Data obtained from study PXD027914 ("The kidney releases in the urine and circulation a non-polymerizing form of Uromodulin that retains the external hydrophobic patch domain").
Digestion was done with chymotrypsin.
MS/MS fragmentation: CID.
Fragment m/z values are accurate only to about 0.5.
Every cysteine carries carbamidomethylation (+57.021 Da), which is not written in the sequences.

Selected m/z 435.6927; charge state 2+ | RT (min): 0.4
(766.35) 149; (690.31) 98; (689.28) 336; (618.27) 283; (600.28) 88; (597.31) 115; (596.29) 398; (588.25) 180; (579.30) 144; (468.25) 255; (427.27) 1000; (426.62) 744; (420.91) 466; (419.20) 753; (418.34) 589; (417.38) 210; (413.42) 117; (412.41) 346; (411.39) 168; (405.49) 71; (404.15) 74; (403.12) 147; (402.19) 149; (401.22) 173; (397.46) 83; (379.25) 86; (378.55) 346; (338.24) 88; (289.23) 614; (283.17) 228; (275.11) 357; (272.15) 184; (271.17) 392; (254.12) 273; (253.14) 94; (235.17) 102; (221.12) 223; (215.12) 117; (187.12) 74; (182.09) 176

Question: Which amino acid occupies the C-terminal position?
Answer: Tyrosine, written Y.

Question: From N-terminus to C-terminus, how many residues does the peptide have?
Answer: The peptide has 7 residues.

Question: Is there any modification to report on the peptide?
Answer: No, none.

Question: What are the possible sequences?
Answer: NCQGKTY 99%

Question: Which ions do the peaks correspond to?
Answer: 182.09 y1 +Y | 283.17 y2 +T | 468.25 y4 +GK | 596.29 y5 +Q | 378.55 y6 2+ +C | 275.11 b2 +NC | 403.12 b3 +Q | 588.25 b5 +GK | 689.28 b6 +T | 579.30 y5-NH3 | 426.62 parent-H2O 2+ | 597.31 y5 isotope | 690.31 b6 isotope

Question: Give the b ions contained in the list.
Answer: b2, b3, b5 and b6.